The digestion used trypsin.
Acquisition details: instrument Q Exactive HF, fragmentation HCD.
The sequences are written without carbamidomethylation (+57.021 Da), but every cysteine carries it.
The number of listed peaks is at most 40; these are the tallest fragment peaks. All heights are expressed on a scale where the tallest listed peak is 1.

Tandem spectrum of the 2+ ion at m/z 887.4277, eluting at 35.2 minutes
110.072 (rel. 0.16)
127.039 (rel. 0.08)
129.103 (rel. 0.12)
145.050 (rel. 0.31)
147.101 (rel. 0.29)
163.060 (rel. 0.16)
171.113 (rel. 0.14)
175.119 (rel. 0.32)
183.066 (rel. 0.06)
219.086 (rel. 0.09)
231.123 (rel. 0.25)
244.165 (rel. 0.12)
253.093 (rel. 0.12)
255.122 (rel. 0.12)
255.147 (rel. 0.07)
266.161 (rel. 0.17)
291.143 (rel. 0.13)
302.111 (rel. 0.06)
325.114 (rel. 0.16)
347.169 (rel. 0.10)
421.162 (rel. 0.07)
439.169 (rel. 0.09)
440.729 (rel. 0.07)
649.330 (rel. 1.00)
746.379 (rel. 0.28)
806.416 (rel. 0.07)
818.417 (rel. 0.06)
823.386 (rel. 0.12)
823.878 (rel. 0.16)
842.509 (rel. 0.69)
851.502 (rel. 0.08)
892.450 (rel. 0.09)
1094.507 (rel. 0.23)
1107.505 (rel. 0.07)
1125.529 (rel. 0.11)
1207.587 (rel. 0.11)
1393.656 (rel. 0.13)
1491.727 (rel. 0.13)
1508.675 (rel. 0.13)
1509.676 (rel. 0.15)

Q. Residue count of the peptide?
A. 14 residues.

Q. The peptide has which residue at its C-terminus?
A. Arginine, symbol R.

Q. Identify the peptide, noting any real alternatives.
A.
1. KHDWISDKDPYVDR - 90%

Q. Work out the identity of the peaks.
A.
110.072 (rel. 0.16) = H immonium
127.039 (rel. 0.08) = unassigned
129.103 (rel. 0.12) = unassigned
145.050 (rel. 0.31) = unassigned
147.101 (rel. 0.29) = unassigned
163.060 (rel. 0.16) = unassigned
171.113 (rel. 0.14) = unassigned
175.119 (rel. 0.32) = y1
183.066 (rel. 0.06) = unassigned
219.086 (rel. 0.09) = unassigned
231.123 (rel. 0.25) = unassigned
244.165 (rel. 0.12) = unassigned
253.093 (rel. 0.12) = unassigned
255.122 (rel. 0.12) = unassigned
255.147 (rel. 0.07) = unassigned
266.161 (rel. 0.17) = b2
291.143 (rel. 0.13) = unassigned
302.111 (rel. 0.06) = unassigned
325.114 (rel. 0.16) = unassigned
347.169 (rel. 0.10) = unassigned
421.162 (rel. 0.07) = unassigned
439.169 (rel. 0.09) = HDW internal
440.729 (rel. 0.07) = unassigned
649.330 (rel. 1.00) = y5
746.379 (rel. 0.28) = unassigned
806.416 (rel. 0.07) = unassigned
818.417 (rel. 0.06) = unassigned
823.386 (rel. 0.12) = y13++
823.878 (rel. 0.16) = unassigned
842.509 (rel. 0.69) = unassigned
851.502 (rel. 0.08) = unassigned
892.450 (rel. 0.09) = y7
1094.507 (rel. 0.23) = y9
1107.505 (rel. 0.07) = b9-H2O
1125.529 (rel. 0.11) = b9
1207.587 (rel. 0.11) = y10
1393.656 (rel. 0.13) = y11
1491.727 (rel. 0.13) = unassigned
1508.675 (rel. 0.13) = y12
1509.676 (rel. 0.15) = y12 iso1

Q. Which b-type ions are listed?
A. b2 and b9.

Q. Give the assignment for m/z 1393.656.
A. The peak at m/z 1393.656 is y11: the last 11 residues (WISDKDPYVDR), charge 1+.

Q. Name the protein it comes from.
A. Uncharacterized protein (CHLRE_10g424250v5, A8ICC1), residues 70 to 83.

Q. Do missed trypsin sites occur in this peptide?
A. 2 found, after K1 and K8.